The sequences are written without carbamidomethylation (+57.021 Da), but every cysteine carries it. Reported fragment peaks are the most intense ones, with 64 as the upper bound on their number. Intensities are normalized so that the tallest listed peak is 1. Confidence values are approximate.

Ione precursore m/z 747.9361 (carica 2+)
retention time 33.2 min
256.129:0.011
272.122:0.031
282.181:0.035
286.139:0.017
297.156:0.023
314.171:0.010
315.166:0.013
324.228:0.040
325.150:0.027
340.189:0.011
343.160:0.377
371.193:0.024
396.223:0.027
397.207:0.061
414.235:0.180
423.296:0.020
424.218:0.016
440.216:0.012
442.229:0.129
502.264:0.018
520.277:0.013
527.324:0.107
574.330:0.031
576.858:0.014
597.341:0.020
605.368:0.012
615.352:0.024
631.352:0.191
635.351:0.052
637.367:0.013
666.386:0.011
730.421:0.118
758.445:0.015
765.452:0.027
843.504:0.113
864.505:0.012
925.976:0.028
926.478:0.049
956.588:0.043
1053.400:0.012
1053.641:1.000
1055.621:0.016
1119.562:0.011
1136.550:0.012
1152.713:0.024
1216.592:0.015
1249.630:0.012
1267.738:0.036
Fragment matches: 1053.641 -> y(11) | 343.160 -> b(4) | 631.352 -> y(7) | 414.235 -> a(5) | 442.229 -> b(5) | 730.421 -> y(8) | 843.504 -> y(9) | 527.324 -> y(11) 2+ | 956.588 -> y(10) | 324.228 -> internal PIL | 1267.738 -> y(13) | 574.330 -> y(6) | 272.122 -> internal GVD | 325.150 -> b(4)-H2O | 765.452 -> b(8) | 1152.713 -> y(12) | 371.193 -> internal GVDV | 423.296 -> internal VPIL | 424.218 -> b(5)-H2O | 576.858 -> y(12) 2+ | 315.166 -> a(4) | 314.171 -> internal VDV
Ranked matches:
1. AGVDVPILVGGAALSR, very high
Modified residues: none | Chemical formula: C66H115N19O20 | Precursor mass error: +0.7 ppm | Explained intensity: 83% | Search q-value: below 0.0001 | Protein match: Methionine synthase (metH, Q1DAW7) | Species: Myxococcus xanthus

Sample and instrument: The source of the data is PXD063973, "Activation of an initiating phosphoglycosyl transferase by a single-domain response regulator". Source organism: Myxococcus xanthus DK 1622. Sample conditions: strain: DK1622 background; material: cells. Peptides were generated by digestion with trypsin. Measured on Orbitrap Exploris 480 (HCD).